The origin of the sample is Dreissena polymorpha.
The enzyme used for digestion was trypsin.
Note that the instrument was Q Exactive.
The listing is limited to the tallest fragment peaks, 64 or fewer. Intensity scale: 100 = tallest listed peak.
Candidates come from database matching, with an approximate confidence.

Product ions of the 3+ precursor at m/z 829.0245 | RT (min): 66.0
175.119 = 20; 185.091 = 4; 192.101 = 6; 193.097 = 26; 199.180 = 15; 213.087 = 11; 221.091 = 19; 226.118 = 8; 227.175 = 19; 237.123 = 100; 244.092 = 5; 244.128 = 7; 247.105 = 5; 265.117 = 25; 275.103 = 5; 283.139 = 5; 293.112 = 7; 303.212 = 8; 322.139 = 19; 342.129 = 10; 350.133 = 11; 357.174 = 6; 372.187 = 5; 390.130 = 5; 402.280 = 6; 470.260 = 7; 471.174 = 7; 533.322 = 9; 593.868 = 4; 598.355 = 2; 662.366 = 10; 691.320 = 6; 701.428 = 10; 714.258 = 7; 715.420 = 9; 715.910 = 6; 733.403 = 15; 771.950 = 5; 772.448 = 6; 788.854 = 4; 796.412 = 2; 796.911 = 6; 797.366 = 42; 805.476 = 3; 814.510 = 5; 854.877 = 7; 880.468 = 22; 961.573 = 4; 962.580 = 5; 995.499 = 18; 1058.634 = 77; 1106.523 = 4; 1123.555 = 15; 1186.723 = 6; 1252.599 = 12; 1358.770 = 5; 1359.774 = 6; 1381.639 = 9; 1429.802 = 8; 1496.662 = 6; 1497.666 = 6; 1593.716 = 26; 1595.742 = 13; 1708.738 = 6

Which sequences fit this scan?
TYGYEYDPDEEQDFAEMVKR
Reliability: high

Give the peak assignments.
175.119 → y1
185.091 → internal DP-CO
193.097 → internal YG-CO
213.087 → internal DP
221.091 → internal YG
237.123 → a2
244.092 → internal QD
247.105 → b2-H2O
265.117 → b2
275.103 → internal YE-H2O
293.112 → internal YE
303.212 → y2
322.139 → b3
342.129 → internal PDE
350.133 → internal GYE
402.280 → y3
471.174 → internal PDEE
533.322 → y4
662.366 → y5
691.320 → y11(2+)
714.258 → internal PDEEQD
733.403 → y6
788.854 → y13-NH3(2+)
797.366 → y13(2+)
854.877 → y14(2+)
880.468 → y7
995.499 → y8
1106.523 → y9-NH3
1123.555 → y9
1252.599 → y10
1381.639 → y11
1496.662 → y12
1497.666 → y12+i
1593.716 → y13
1708.738 → y14
Likely interfering peptide: ILAGDKPFITAQILR/2 at m/z 828.50, with b2 227.175, b5 470.260, b6 598.355, y6 701.428, y7 814.510, y9 1058.634, y10 1186.723, y12 1358.770